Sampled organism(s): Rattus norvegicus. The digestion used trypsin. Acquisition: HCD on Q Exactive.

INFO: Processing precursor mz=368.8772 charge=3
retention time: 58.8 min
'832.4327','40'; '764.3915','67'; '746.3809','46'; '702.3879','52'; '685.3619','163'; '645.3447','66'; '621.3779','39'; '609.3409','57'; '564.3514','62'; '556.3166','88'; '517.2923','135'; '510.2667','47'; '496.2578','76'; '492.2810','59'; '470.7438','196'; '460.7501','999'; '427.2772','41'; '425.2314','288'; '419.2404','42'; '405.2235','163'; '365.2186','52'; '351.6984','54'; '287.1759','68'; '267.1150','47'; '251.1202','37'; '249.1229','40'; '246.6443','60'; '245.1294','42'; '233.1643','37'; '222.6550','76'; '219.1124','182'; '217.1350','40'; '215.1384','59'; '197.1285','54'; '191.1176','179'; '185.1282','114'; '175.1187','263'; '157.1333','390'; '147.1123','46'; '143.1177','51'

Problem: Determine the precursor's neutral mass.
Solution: In daltons, 1103.610, from (m/z − 1.00728) × 3.

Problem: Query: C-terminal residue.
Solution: R = arginine.

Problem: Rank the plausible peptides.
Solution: ALAFEELRR
Match confidence: very high

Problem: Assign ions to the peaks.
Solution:
- y1+, 175.1187
- y3++, 222.6550
- y4++, 287.1759
- y5+, 702.3879
- y5++, 351.6984
- y6++, 425.2314
- y7++, 460.7501
- y8++, 517.2923
- b2+, 185.1282
- y3-NH3+, 427.2772
- y4-NH3+, 556.3166
- y5-NH3+, 685.3619
- y6-NH3+, 832.4327
- a2+, 157.1333
- internal AF-CO, 191.1176
- internal AF, 219.1124

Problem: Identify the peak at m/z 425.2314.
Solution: Peak at m/z 425.2314, assigned y6++: the last 6 residues (FEELRR), charge 2+.